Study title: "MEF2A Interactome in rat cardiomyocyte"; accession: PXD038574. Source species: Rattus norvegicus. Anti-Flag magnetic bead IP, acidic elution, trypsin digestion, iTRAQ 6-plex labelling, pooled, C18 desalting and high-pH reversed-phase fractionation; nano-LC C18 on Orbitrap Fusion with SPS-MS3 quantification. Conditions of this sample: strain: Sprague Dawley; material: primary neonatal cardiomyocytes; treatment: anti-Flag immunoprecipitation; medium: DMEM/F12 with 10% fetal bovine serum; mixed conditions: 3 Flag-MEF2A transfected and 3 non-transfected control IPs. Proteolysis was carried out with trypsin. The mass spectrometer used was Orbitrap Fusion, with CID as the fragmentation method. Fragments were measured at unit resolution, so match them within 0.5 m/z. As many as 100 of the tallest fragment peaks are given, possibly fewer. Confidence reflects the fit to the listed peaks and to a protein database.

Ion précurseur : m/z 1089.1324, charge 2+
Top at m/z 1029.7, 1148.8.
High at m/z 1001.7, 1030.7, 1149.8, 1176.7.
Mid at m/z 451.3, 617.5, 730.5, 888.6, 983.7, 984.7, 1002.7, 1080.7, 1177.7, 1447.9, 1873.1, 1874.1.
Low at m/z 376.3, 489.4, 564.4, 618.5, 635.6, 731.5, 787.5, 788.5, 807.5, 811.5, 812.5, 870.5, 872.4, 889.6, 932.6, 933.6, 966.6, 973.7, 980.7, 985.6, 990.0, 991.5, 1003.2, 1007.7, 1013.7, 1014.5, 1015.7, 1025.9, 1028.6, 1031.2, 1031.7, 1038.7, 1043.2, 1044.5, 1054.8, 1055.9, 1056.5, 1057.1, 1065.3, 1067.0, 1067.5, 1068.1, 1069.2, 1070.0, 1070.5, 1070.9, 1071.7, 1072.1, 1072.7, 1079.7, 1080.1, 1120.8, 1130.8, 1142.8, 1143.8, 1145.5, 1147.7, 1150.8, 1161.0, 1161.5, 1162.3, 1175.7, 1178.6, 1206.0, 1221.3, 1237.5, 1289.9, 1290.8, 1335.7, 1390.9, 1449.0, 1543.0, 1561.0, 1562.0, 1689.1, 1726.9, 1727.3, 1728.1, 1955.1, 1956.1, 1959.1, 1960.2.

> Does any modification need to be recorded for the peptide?
Yes. To report: an iTRAQ 8-plex tag on the N-terminus and an iTRAQ 8-plex tag on K15.

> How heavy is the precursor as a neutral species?
The m/z less the proton mass (1.00728), all multiplied by 2, is 2176.250 Da.

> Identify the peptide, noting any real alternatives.
(itraq8)-ALQLGTLFPPAEALK(itraq8)
Assignment confidence: very strong

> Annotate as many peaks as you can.
376.3 → b1
451.3 → y1
489.4 → b2
564.4 → y2
617.5 → b3
635.6 → y3
730.5 → b4
731.5 → b4 isotope
787.5 → b5
788.5 → b5 isotope
870.5 → b6-H2O
888.6 → b6
889.6 → b6 isotope
932.6 → y6
933.6 → y6 isotope
973.7 → a7
983.7 → b7-H2O
1001.7 → b7
1002.7 → b7 isotope
1029.7 → y7
1030.7 → y7 isotope
1120.8 → a8
1130.8 → b8-H2O
1148.8 → b8
1149.8 → b8 isotope
1176.7 → y8
1177.7 → y8 isotope
1289.9 → y9
1290.8 → y9 isotope
1390.9 → y10
1447.9 → y11
1449.0 → y11 isotope
1561.0 → y12
1562.0 → y12 isotope
1689.1 → y13